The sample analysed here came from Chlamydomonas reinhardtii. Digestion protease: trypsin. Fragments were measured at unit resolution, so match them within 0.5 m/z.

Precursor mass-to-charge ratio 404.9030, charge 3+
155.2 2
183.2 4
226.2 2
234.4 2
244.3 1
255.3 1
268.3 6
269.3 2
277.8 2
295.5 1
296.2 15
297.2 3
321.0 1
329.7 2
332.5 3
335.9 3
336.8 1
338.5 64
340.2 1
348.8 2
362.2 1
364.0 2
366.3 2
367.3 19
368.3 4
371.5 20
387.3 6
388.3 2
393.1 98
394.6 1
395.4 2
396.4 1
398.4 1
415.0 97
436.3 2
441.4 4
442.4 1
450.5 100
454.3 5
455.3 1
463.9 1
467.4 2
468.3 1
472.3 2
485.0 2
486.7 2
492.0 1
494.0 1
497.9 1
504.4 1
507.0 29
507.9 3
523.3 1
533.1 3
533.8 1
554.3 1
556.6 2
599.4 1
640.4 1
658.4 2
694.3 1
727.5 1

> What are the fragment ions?
450.5	y10²⁺
415.0	y9²⁺
338.5	y11³⁺
507.0	y11²⁺
371.5	y8²⁺
367.3	b4-H2O
296.2	b3-H2O
454.3	b5-H2O
183.2	b2-H2O
368.3	b4-H2O 13C
441.4	y10-H2O²⁺
335.9	y7²⁺
455.3	b5-H2O 13C

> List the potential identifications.
EALASAAGGPLKK [0.99]

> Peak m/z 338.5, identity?
m/z 338.5 is assigned as y11³⁺, that is, the last 11 residues (LASAAGGPLKK), charge 3+.

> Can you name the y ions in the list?
y7, y8, y9, y10 and y11.

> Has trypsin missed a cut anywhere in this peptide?
Number missed: 1, directly after K12.